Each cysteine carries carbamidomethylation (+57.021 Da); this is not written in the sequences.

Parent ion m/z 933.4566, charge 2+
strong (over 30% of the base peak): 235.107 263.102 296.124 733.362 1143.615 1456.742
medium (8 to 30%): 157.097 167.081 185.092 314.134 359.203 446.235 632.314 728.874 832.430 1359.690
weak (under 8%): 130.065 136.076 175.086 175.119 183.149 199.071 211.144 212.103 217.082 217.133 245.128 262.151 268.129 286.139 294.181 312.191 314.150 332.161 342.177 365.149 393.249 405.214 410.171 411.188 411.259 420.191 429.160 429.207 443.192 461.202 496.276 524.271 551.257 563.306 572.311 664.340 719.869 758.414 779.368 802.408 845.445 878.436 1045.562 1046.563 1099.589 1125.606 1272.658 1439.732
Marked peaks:
y1 +R 175.119
y2 +S 262.151
y3 +P 359.203
y4 +S 446.235
y5 +W 632.314
y6 +T 733.362
y7 +V 832.430
y9 +LT 1046.563
y10 +P 1143.615
y10 2+ 572.311
y11 +E 1272.658
y12 +S 1359.690
y13 +P 1456.742
y13 2+ 728.874
y14 2+ +F 802.408
b2 +DF 263.102
b3 +F 410.171
y3-NH3 342.177
y4-NH3 429.207
y10-H2O 1125.606
y10-H2O 2+ 563.306
y13-H2O 2+ 719.869
a2 235.107
int PS-CO 157.097
int PS-H2O 167.081
int PL-CO 183.149
int PS 185.092
int SE-H2O 199.071
int PL 211.144
int SE 217.082
int FP-CO 217.133
int FP 245.128
int PLT-H2O 294.181
int PSE-H2O 296.124
int PLT 312.191
int PSE 314.134
int FPS-H2O 314.150
int FPS 332.161
int PSEP 411.188
int PLTV 411.259
int FPSE 461.202
int PSEPL 524.271
Possible identities:
1. DFFPSEPLTVTWSPSR (prob. 99%)
PTMs: none
Mass error: -0.5 ppm
Share of listed intensity explained: 90%
Cleavages seen: 13 of 15
Measured neutral mass: 1864.899 Da

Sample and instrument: The proteins underwent trypsin digestion. Spectra were recorded on Q Exactive using HCD fragmentation.